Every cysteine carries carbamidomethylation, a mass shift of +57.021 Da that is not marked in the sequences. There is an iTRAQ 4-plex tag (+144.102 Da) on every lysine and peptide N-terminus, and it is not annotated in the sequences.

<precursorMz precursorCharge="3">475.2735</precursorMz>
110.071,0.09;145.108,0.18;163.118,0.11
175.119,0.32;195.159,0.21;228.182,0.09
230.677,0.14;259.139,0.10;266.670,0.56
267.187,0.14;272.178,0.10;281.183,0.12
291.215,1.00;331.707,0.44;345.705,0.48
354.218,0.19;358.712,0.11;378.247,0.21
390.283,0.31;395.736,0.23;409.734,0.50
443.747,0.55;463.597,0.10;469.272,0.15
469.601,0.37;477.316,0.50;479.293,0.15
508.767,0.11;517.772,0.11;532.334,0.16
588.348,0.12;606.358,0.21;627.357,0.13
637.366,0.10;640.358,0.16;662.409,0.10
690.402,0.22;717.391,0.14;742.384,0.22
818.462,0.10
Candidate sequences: {"KGSEQESVK": "firm, 99%"}
Monoisotopic mass: 1422.8044 Da; Cleavages seen: 6 of 8; Source protein: cAMP-dependent protein kinase catalytic subunit alpha (Prkaca, P05132); Protein positions: 9-17; Protein's organism: Mus musculus; Neutral mass: 1422.799 Da; Order not fixed by the main ion series: K1-S3
Peak assignments:
145.108 → cleaved tag
272.178 → b3-H2O^2
281.183 → b3^2
291.215 → y1
345.705 → b4^2
390.283 → y2
409.734 → b5^2
469.272 → precursor-H2O^3
469.601 → precursor-NH3^3
477.316 → y3
508.767 → b7-H2O^2
517.772 → b7^2
588.348 → y4-H2O
606.358 → y4
662.409 → a4
690.402 → b4
717.391 → y5-NH3
818.462 → b5

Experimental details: The sample under study is from Mus musculus. Conditions of this sample: material: sperm; itraq mix: Cmtm4 knockout and wild type. Digestion enzyme: trypsin. The experiment used Q Exactive as its mass spectrometer.